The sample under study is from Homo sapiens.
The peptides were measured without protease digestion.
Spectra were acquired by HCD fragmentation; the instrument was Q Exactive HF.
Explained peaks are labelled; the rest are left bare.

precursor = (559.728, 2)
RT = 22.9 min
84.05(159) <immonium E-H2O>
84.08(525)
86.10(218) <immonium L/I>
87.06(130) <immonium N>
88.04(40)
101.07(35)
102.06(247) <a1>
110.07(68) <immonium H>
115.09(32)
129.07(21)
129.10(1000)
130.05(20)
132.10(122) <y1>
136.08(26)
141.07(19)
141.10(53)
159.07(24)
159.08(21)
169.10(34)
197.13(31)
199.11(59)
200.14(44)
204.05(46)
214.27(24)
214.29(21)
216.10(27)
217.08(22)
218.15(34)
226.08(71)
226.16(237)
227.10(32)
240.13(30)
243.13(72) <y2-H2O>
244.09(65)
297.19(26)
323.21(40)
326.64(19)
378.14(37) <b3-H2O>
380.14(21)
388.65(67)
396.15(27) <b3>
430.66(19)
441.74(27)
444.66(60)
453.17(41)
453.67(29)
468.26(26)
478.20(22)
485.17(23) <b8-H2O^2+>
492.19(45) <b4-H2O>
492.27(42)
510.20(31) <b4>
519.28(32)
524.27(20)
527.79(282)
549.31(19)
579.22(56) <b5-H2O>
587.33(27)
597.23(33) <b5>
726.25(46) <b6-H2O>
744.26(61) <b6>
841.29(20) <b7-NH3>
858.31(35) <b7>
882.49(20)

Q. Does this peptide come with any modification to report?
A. Yes, the peptide bears oxidation on M6.

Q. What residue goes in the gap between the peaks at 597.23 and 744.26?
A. The difference is 147.03, which corresponds to methionine (M) with oxidation, residue mass 147.04.

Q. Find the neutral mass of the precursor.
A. 1117.441 Da, which is the difference m/z − 1.00728 multiplied by 2.

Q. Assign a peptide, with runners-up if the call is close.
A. {"EEHNSM(+15.99)NEL": "99%"}